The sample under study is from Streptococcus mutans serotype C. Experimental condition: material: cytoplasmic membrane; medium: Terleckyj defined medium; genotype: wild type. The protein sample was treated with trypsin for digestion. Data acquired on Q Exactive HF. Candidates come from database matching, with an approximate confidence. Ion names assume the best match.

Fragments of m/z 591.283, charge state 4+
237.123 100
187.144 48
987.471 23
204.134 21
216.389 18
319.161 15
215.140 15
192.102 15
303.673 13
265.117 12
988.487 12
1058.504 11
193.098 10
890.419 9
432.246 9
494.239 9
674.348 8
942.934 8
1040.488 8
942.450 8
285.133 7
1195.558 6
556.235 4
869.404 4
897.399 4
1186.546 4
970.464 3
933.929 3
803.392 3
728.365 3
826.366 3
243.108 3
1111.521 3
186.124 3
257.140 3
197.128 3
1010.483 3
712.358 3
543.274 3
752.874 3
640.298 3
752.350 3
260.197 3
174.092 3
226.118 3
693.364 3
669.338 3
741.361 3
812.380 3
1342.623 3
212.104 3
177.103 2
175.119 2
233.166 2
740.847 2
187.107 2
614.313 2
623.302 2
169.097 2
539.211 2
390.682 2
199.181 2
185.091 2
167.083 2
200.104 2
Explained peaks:
ion	m/z
y2 +GK	204.134
y3 +D	319.161
y4 +I	432.246
y6 +NQ	674.348
y7 +E	803.392
y8 +S	890.419
y9 +P	987.471
y9++	494.239
y10 +A	1058.504
y11 +H	1195.558
y12 +F	1342.623
y16++	942.450
b2 +TY	265.117
y2-H2O	186.124
y2-NH3	187.107
y5-NH3	543.274
y9-NH3	970.464
y10-H2O	1040.488
y15-NH3++	869.404
y16-NH3++	933.929
a2	237.123
int. PS-H2O	167.083
int. AP	169.097
int. PS	185.091
int. TL-CO	187.144
int. TL-H2O	197.128
int. TL	215.140
int. NQ	243.108
int. FH-CO	257.140
int. FH	285.133
int. PSENQ	556.235
Candidates:
* TYTLEQFHFHAPSENQIDGK	99%
Molecular formula: C106H152N28O34
Calculated mass: 2361.1026 Da
Intensity explained: 70%
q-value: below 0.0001
From protein: Carbonic anhydrase (cah, Q8CVC3)
Taxon: Streptococcus mutans
Stretches of unproven order: T1-Y2, T3-L4, E5-H8, N15-Q16, G19-K20